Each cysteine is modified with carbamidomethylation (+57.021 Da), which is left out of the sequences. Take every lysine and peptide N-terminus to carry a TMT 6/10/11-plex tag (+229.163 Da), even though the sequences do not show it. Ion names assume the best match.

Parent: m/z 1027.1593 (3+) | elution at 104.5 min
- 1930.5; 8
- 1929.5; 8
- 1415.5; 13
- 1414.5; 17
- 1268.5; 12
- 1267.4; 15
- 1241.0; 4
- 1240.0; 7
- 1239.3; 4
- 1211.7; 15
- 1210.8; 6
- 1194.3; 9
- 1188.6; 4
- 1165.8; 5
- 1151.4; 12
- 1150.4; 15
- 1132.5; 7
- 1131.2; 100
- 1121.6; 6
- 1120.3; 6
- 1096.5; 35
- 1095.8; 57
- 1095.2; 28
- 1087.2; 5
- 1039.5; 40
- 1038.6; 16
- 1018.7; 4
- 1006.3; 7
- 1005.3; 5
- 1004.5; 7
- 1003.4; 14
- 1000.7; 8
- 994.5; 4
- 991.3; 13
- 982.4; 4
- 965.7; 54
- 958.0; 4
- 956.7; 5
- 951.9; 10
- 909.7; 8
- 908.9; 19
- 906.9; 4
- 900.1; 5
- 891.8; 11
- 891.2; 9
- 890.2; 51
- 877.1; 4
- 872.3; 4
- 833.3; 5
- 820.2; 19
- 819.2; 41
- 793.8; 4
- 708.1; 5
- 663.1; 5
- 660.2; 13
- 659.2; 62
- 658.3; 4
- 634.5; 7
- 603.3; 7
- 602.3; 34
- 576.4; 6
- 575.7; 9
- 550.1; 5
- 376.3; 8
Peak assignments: 602.3 = y3+ +PEK | 659.2 = y4+ +G | 819.2 = y5+ +C | 890.2 = y6+ +A | 1003.4 = y7+ +I | 1150.4 = y8+ +F | 575.7 = y8++ | 833.3 = y13++ | 906.9 = y14++ +F | 1120.3 = b7+ | 1267.4 = b8+ +F | 1414.5 = b9+ +F | 793.8 = b11++ +GD | 908.9 = b13++ +DD | 965.7 = b14++ +I | 1038.6 = b15++ +F | 1095.8 = b16++ +I | 1131.2 = b17++ +A | 872.3 = y6-H2O+ | 603.3 = y3+ M+1 | 660.2 = y4+ M+1 | 820.2 = y5+ M+1 | 891.2 = y6+ M+1 | 1004.5 = y7+ M+1 | 1151.4 = y8+ M+1 | 1268.5 = b8+ M+1 | 1415.5 = b9+ M+1
Best match: QVM[Oxidation]CLQDFFGDDDIFIACGPEK [0.99]
PTMs: oxidation on M3
Molecular formula: C130[13C]8H209N29[15N]2O42S3
Bond coverage: 11 of 21
Source protein: Serine/threonine-protein kinase DCLK1 (Dclk1, Q9JLM8)
Stretches of unproven order: Q1-D7, G10-D11, P20-K22

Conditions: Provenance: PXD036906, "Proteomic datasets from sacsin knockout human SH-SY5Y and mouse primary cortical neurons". This sample is of Mus musculus origin. The digest was prepared with trypsin. Acquired with CID fragmentation. The fragment scans are low resolution (about ±0.5 m/z).